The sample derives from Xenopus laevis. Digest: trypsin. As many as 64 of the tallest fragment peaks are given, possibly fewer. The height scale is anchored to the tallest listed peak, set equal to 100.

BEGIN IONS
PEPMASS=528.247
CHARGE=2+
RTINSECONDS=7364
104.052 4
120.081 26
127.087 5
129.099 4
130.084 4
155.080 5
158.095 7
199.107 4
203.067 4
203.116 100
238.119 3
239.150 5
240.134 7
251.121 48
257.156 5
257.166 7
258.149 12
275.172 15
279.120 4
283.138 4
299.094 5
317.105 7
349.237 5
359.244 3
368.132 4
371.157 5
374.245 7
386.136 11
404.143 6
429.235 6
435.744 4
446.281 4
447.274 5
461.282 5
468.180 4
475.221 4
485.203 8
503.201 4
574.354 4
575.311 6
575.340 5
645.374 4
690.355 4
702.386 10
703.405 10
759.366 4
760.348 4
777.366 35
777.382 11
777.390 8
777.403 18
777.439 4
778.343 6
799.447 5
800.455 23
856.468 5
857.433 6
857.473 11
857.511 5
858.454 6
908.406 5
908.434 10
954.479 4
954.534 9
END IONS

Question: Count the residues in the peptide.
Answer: Residue count: 9.

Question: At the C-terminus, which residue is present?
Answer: K = lysine.

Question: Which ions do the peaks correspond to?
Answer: 251.121 is a2; 777.366 is y7; 120.081 is imm F; 275.172 is y2; 258.149 is y2-NH3; 374.245 is y3; 257.166 is y2-H2O; 575.311 is y5; 404.143 is internal-SDNS; 908.406 is y8; 461.282 is y4; 759.366 is y7-H2O; 279.120 is b2; 760.348 is y7-NH3; 690.355 is y6; 104.052 is imm M; 130.084 is y1-NH3

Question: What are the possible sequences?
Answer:
1. FMSDNSVQK (near certain)

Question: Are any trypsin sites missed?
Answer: No.